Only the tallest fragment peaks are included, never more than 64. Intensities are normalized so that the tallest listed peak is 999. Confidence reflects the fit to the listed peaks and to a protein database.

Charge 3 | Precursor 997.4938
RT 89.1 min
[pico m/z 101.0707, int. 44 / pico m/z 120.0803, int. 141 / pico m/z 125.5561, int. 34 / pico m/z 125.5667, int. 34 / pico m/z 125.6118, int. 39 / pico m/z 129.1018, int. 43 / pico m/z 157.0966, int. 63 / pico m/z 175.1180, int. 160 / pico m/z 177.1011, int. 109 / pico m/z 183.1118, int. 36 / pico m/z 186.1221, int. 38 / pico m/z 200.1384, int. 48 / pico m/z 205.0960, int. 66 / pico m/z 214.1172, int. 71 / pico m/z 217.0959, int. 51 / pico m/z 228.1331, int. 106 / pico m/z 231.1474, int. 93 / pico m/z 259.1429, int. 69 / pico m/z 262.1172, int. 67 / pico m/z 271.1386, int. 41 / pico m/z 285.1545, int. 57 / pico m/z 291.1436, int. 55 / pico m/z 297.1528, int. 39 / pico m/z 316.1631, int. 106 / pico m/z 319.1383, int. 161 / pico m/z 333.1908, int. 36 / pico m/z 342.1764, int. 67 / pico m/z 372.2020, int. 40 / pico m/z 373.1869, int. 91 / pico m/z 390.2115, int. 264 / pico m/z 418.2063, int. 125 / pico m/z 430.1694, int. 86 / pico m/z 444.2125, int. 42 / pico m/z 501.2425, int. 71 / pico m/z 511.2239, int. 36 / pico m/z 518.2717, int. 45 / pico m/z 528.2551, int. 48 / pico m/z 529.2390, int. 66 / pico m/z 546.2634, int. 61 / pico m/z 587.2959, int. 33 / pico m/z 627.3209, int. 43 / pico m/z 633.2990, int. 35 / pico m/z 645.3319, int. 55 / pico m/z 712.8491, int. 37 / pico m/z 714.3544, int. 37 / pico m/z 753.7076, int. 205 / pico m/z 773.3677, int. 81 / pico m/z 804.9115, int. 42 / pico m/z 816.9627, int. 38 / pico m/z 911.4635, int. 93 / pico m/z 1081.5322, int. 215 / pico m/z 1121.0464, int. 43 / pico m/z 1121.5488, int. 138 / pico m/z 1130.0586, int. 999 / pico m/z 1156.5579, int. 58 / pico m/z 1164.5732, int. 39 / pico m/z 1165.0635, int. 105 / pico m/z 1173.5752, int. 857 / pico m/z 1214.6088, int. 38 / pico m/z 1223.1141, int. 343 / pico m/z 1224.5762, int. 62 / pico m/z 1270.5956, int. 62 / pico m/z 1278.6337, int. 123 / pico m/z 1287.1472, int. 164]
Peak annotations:
* 101.07 = immonium Q
* 120.08 = immonium F
* 129.10 = internal-GV-CO
* 157.10 = internal-GV
* 175.12 = y1
* 177.10 = a2
* 186.12 = internal-NV-CO
* 200.14 = internal-VQ-CO
* 205.10 = b2
* 214.12 = internal-NV
* 228.13 = internal-VQ
* 262.12 = b3
* 285.15 = internal-GVQ
* 291.14 = a4
* 319.14 = b4
* 342.18 = internal-GGVQ
* 390.21 = a5
* 418.21 = b5
* 518.27 = a6
* 528.26 = b6-H2O
* 529.24 = b6-NH3
* 546.26 = b6
* 587.30 = y8++
* 627.32 = b7-H2O
* 645.33 = b7
* 712.85 = y10++
* 714.35 = b8-H2O
* 773.37 = y5
* 804.91 = y12++
* 911.46 = y14++
* 1081.53 = y17++
* 1121.05 = y18-H2O++
* 1121.55 = y18-NH3++
* 1130.06 = y18++
* 1156.56 = y8-NH3
* 1164.57 = y19-H2O++
* 1165.06 = y19-NH3++
* 1223.11 = y20++
* 1270.60 = y9-NH3
* 1278.63 = y21-NH3++
* 1287.15 = y21++
Peptide call: GFGGVQVSPPNENVAIHNPFRPWWER [0.99]
Modified residues: none; Theoretical neutral mass: 2989.4736 Da; Bond coverage: 14 of 25; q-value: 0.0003; Observed mass: 2989.460 Da

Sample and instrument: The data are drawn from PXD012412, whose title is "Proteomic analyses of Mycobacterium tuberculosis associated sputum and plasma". The study covers Mycobacterium tuberculosis and Homo sapiens. Experimental condition: extract: FASP tryptic digest. The digestion used trypsin. Precursors were fragmented using HCD; instrument: Q Exactive.